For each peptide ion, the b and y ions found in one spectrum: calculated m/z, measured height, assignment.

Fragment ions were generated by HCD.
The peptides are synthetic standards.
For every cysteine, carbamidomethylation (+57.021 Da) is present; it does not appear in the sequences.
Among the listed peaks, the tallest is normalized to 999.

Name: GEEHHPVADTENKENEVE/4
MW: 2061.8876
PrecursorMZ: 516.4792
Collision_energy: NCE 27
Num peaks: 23
148.060 999 y1
187.071 42 b2
247.129 71 y2
393.680 151 b7^2
429.199 98 b8^2
453.173 14 b4
486.712 104 b9^2
525.234 28 b14^3
537.236 125 b10^2
563.248 146 b15^3
590.232 93 b5
601.757 150 b11^2
606.263 840 b16^3
639.278 103 y11^2
639.285 103 b17^3
658.779 147 b12^2
722.826 21 b13^2
786.353 35 b7
787.348 49 b14^2
844.369 59 b15^2
857.390 17 b8
908.890 437 b16^2
972.417 25 b9

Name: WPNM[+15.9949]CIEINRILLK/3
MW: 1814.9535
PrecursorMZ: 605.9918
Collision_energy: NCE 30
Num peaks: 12
147.113 364 y1
260.197 150 y2
435.300 48 y7^2
499.821 140 y8^2
636.379 158 y10^2
709.897 189 y11^2
722.347 126 b11^2
766.918 256 y12^2
778.889 137 b12^2
815.444 999 y13^2
835.431 59 b13^2
998.636 50 y8

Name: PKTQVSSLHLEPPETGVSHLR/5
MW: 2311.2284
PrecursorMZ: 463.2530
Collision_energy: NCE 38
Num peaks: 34
175.119 476 y1
213.135 159 y3^2
226.155 298 b2
228.134 41 b4^2
256.651 194 y4^2
288.203 286 y2
300.163 23 y8^3
306.185 56 y5^2
321.184 35 b6^2
326.850 90 b9^3
327.203 68 b3
332.514 26 y9^3
334.696 110 y6^2
385.219 126 y7^2
407.559 170 b11^3
425.262 269 y3
439.910 207 b12^3
455.261 119 b4
489.772 294 b9^2
498.267 224 y9^2
512.294 999 y4
546.314 79 b10^2
546.793 253 y10^2
610.835 332 b11^2
611.362 287 y5
659.362 183 b12^2
668.384 500 y6
728.394 77 b7
769.432 443 y7
841.478 139 b8
898.474 209 y8
978.537 72 b9
995.527 213 y9
1092.580 70 y10

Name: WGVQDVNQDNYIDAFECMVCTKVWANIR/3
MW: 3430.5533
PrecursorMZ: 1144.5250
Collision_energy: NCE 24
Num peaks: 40
175.119 330 y1
244.108 605 b2
288.203 111 y2
343.176 599 b3
402.246 90 y3
471.235 895 b4
473.283 332 y4
574.306 267 y9^2
586.262 825 b5
659.362 712 y5
685.330 943 b6
689.360 72 y11^2
758.431 255 y6
769.375 379 y12^2
799.373 251 b7
833.897 188 y13^2
886.526 166 y7
907.431 228 y14^2
927.432 171 b8
942.950 422 y15^2
987.573 104 y8
1000.463 494 y16^2
1042.459 228 b9
1057.005 390 y17^2
1138.537 291 y18^2
1147.604 363 y9
1156.502 148 b10
1195.558 423 y19^2
1246.672 148 y10
1253.072 539 y20^2
1317.101 282 y21^2
1319.565 111 b11
1337.572 98 b22^2
1374.122 999 y22^2
1423.657 246 y23^2
1432.649 98 b12
1481.170 314 y24^2
1537.744 199 y12
1545.199 120 y25^2
1547.676 82 b13

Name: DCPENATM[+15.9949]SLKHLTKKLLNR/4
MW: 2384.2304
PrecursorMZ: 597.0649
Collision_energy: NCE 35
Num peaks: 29
175.119 672 y1
276.065 730 b2
289.162 55 y2
322.216 55 y5^2
329.222 12 y8^3
386.264 46 y6^2
402.246 126 y3
436.787 59 y7^2
493.329 79 y8^2
515.330 211 y4
533.324 25 y13^3
561.859 247 y9^2
567.006 79 y14^3
590.685 79 y15^3
625.906 109 y10^2
628.700 205 y16^3
643.425 162 y5
671.714 116 y17^3
682.448 29 y11^2
704.065 999 y18^3
725.964 105 y12^2
799.482 77 y13^2
850.006 143 y14^2
872.568 128 y7
885.525 72 y15^2
942.546 203 y16^2
985.652 65 y8
1007.067 115 y17^2
1122.711 65 y9

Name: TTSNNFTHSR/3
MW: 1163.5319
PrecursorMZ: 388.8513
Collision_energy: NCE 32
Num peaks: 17
175.119 160 y1
200.109 186 y3^2
203.103 216 b2
250.632 88 y4^2
262.151 539 y2
324.167 69 y5^2
381.188 140 y6^2
399.210 780 y3
404.178 22 b4
438.210 74 y7^2
481.726 166 y8^2
500.258 999 y4
532.249 29 y9^2
647.326 514 y5
761.369 424 y6
875.412 118 y7
962.444 26 y8

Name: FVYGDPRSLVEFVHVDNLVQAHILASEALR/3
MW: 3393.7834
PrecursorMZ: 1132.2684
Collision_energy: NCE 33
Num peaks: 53
175.119 243 y1
247.144 201 b2
288.203 59 y2
359.240 259 y3
410.207 36 b3
488.283 54 y4
505.293 175 y9^2
540.812 42 y10^2
567.801 41 b10^2
575.315 239 y5
582.256 172 b5
604.841 66 y11^2
632.322 180 b11^2
646.352 398 y6
654.375 130 y12^2
705.856 175 b12^2
710.917 43 y13^2
755.390 66 b13^2
759.436 815 y7
767.939 168 y14^2
823.920 638 b14^2
825.452 129 y15^2
835.410 37 b7
872.520 531 y8
874.986 127 y16^2
930.968 514 b16^2
943.516 282 y17^2
987.989 629 b17^2
993.050 37 y18^2
1009.579 877 y9
1035.526 61 b9
1044.531 570 b18^2
1066.584 93 y19^2
1080.616 720 y10
1094.065 308 b19^2
1131.105 35 y20^2
1134.594 64 b10
1158.095 201 b20^2
1193.613 162 b21^2
1208.675 999 y11
1262.143 118 b22^2
1263.637 325 b11
1280.698 97 y23^2
1307.743 638 y12
1318.685 123 b23^2
1407.275 107 y25^2
1410.705 195 b12
1420.827 141 y13
1509.774 503 b13
1534.870 187 y14
1646.833 48 b14
1649.897 338 y15
1748.965 121 y16

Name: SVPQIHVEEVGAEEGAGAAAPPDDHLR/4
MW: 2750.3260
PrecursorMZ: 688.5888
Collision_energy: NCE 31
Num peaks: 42
175.119 26 y1
187.108 261 b2
288.203 8 y2
328.162 33 y5^2
376.688 48 y6^2
425.214 872 y7^2
459.557 14 y14^3
460.733 104 y8^2
496.251 48 y9^2
502.571 17 y15^3
526.250 20 y16^3
531.770 26 y10^2
540.289 61 y4
560.281 57 y11^2
588.306 12 b11^2
595.799 91 y12^2
623.825 9 b12^2
624.310 60 y13^2
655.316 27 y5
688.346 303 b13^2
688.831 245 y14^2
697.331 7 y21^3
752.369 399 y6
752.868 183 b14^2
753.353 155 y15^2
761.430 10 b7
788.871 52 y16^2
817.382 44 y17^2
823.398 89 y24^3
845.408 14 b17^2
849.421 999 y7
855.749 44 y25^3
920.458 217 y8
991.496 172 y9
1019.516 30 b9
1062.533 47 y10
1118.584 15 b10
1119.554 85 y11
1190.591 37 y12
1246.643 11 b12
1247.613 26 y13
1376.655 17 y14

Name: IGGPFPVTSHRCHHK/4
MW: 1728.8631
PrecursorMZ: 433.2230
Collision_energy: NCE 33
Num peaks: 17
147.113 206 y1
171.113 91 b2
228.134 86 b3
284.172 158 y2
325.187 103 b4
420.212 225 y10^3
437.714 63 y6^2
469.235 71 y11^3
472.255 383 b5
481.230 118 y7^2
497.261 49 b10^2
531.754 454 y8^2
569.308 110 b6
581.288 321 y9^2
629.815 999 y10^2
703.349 163 y11^2
1062.501 51 y8

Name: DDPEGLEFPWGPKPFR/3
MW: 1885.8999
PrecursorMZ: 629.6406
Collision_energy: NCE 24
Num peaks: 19
175.119 41 y1
231.061 135 b2
328.114 59 b3
351.208 24 y6^2
444.248 21 y7^2
457.157 60 b4
492.774 152 y8^2
514.178 65 b5
566.309 245 y9^2
627.262 111 b6
630.830 456 y10^2
644.388 30 y5
687.372 177 y11^2
701.409 48 y6
715.883 999 y12^2
756.305 24 b7
780.404 309 y13^2
828.930 478 y14^2
984.541 42 y8

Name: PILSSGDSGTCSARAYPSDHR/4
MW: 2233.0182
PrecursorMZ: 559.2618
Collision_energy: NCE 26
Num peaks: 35
156.593 16 y2^2
175.119 99 y1
211.144 481 b2
306.148 295 y5^2
312.178 999 y2
324.228 218 b3
387.680 15 y6^2
411.260 85 b4
427.205 49 y3
440.535 99 y11^3
474.218 137 y12^3
493.225 46 y13^3
498.292 46 b5
501.249 23 y8^2
514.237 118 y4
522.236 57 y14^3
536.768 118 y9^2
580.284 418 y10^2
611.290 575 y5
637.606 19 y18^3
660.299 899 y11^2
670.341 313 b7
695.325 57 b14^2
710.823 335 y12^2
730.844 222 b15^2
739.334 471 y13^2
757.373 54 b8
774.353 140 y6
782.850 267 y14^2
812.375 41 b16^2
814.394 83 b9
840.363 51 y15^2
868.874 82 y16^2
912.390 107 y17^2
955.906 78 y18^2

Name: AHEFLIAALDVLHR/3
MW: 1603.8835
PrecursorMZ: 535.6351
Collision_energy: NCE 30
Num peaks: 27
175.119 184 y1
209.103 339 b2
262.669 84 y4^2
312.178 203 y2
320.182 78 y5^2
338.146 130 b3
376.724 238 y6^2
391.713 203 b7^2
412.243 173 y7^2
425.262 329 y3
427.232 113 b8^2
447.761 50 y8^2
483.774 52 b9^2
485.214 121 b4
504.303 57 y9^2
524.330 309 y4
598.298 512 b5
634.380 58 y11^2
639.357 999 y5
698.901 126 y12^2
711.382 462 b6
752.441 387 y6
782.420 462 b7
823.478 358 y7
853.457 368 b8
894.516 393 y8
1081.568 72 b10

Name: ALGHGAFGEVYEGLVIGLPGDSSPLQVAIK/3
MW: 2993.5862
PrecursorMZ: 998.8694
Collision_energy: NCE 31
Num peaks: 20
331.234 51 y3
606.335 326 y12^2
616.291 57 b12^2
644.801 401 b13^2
654.336 48 b7
701.344 219 b14^2
750.878 135 b15^2
768.498 191 y7
840.400 76 b9
939.468 268 b10
942.562 102 y9
1057.589 51 y10
1102.532 60 b11
1114.610 70 y11
1211.663 999 y12
1288.596 260 b13
1381.769 131 y14
1401.680 212 b14
1500.748 60 b15
1783.938 61 b18

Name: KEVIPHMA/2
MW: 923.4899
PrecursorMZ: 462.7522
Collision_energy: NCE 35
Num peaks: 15
221.095 272 y2
258.145 129 b2
284.179 16 b5^2
334.183 7 y6^2
352.708 506 b6^2
357.213 71 b3
358.154 264 y3
418.228 46 b7^2
455.207 999 y4
470.297 266 b4
567.350 295 b5
568.291 51 y5
667.360 64 y6
704.409 149 b6
796.402 83 y7